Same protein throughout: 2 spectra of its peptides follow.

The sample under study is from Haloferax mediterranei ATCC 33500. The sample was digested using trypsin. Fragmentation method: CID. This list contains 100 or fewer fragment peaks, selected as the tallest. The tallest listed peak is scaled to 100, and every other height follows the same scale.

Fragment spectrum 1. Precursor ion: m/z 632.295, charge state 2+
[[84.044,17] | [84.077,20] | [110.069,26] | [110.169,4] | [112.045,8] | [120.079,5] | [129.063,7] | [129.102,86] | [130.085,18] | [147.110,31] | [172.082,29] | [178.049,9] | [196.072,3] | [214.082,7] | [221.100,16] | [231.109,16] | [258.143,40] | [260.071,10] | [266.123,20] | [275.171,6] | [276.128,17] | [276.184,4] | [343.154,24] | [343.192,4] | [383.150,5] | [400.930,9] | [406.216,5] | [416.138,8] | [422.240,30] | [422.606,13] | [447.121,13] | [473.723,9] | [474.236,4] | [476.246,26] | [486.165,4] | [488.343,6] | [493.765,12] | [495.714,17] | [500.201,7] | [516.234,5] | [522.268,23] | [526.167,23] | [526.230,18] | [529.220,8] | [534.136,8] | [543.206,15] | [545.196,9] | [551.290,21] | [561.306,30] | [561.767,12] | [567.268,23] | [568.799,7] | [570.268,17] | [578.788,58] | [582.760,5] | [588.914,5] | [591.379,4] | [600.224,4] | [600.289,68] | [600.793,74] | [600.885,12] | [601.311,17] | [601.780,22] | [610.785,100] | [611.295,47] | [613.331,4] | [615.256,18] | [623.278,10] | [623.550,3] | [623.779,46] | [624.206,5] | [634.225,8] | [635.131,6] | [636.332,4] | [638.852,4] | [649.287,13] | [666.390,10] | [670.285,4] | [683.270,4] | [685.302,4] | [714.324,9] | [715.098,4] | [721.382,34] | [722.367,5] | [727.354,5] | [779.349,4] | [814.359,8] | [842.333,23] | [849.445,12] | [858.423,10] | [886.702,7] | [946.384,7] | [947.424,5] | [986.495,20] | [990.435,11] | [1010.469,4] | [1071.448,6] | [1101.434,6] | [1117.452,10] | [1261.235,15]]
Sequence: [+43.0058]-SM[+15.9949]HQGIEFQK [0.85]; or something else [0.15]
Assigned peaks: 84.044 imm(E-H2O), 110.069 imm(H), 120.079 imm(F), 129.102 y(1)-H2O, 130.085 y(1)-NH3, 147.110 y(1), 214.082 b(2)-CH4SO, 258.143 y(2)-NH3, 260.071 b(2)-H2O, 275.171 y(2), 422.240 y(3), 493.765 y(8) 2+, 526.167 b(4)-NH3, 543.206 b(4), 551.290 y(4), 567.268 y(9) 2+, 600.224 b(5), 600.289 precursor-CH4SO 2+, 600.793 precursor-CH4SO 2+ M+1, 623.278 precursor-H2O 2+, 623.779 precursor-NH3 2+, 721.382 y(6), 842.333 b(7), 849.445 y(7), 986.495 y(8), 1117.452 b(9)

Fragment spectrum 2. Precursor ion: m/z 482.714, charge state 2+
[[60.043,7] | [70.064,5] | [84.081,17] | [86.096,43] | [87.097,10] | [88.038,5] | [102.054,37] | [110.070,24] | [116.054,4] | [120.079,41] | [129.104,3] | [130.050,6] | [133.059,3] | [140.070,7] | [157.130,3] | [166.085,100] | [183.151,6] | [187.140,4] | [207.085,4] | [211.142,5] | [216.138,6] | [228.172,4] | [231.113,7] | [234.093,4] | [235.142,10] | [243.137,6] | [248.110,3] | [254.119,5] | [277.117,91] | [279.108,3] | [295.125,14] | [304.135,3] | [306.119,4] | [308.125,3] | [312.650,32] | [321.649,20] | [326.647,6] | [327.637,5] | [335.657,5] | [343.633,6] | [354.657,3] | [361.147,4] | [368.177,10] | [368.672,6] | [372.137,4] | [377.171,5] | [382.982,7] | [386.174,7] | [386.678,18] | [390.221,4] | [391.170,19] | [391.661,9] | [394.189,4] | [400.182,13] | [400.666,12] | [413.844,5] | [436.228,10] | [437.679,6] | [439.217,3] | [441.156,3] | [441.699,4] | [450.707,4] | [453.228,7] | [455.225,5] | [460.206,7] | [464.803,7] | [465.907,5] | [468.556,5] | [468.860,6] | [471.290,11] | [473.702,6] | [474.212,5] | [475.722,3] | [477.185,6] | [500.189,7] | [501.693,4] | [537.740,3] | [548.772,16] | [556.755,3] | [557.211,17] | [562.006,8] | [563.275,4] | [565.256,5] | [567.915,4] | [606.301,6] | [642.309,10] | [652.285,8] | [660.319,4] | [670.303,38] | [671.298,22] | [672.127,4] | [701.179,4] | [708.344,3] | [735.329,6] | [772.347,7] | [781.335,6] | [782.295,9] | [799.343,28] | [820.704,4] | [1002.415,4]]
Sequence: SM[+15.9949]HQGIEF [0.90]
Assigned peaks: 86.096 imm(L/I), 102.054 imm(E), 110.070 imm(H), 120.079 imm(F), 166.085 y(1), 277.117 y(2)-H2O, 279.108 b(5) 2+, 295.125 y(2), 326.647 b(6)-H2O 2+, 335.657 b(6) 2+, 372.137 b(3), 391.170 b(7)-H2O 2+, 391.661 b(7)-NH3 2+, 436.228 internal HQGI, 473.702 precursor-H2O 2+, 500.189 b(4), 557.211 b(5), 606.301 b(6)-CH4SO, 652.285 b(6)-H2O, 670.303 b(6), 781.335 b(7)-H2O, 799.343 b(7)

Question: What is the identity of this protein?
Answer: PHA granule-associated protein PhaP (phaP, I3R9Z2).

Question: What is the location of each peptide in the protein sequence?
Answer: SMHQGIEF (25-32), SMHQGIEFQK (25-34).

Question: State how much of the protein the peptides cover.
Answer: Residue count: 10 covered of 154 total (6%).